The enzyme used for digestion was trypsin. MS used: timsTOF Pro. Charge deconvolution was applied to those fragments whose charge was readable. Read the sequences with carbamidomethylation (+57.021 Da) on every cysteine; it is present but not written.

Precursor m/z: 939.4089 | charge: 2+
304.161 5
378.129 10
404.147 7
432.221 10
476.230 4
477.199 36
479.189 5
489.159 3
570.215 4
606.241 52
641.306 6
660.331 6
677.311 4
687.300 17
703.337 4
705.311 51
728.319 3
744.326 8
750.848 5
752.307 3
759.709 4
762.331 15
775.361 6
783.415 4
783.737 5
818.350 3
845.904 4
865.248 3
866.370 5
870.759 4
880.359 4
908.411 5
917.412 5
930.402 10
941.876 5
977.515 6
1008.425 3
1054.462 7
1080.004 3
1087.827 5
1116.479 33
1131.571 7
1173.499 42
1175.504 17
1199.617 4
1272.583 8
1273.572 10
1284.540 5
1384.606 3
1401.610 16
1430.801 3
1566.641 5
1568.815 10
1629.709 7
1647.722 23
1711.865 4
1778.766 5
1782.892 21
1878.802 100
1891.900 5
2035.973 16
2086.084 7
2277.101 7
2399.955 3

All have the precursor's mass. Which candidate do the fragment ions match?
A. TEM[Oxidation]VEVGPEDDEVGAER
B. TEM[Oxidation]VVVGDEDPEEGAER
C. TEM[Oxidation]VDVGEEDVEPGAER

TEM[Oxidation]VEVGPEDDEVGAER, candidate A. The matched b and y ions number 15 for A, 7 for B and 7 for C.

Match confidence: near certain, 99%
What each peak is:
mz,ion
304.161,y2+
378.129,b3+
432.221,y4+
477.199,b4+
606.241,b5+
660.331,y6+
677.311,a6+
687.300,b6-H2O+
705.311,b6+
744.326,b7-H2O+
750.848,y14++
762.331,b7+
775.361,y7+
880.359,y16-NH3++
930.402,precursor-H2O++
1116.479,y10+
1173.499,y11+
1272.583,y12+
1384.606,y13-NH3+
1401.610,y13+
1629.709,y15-H2O+
1647.722,y15+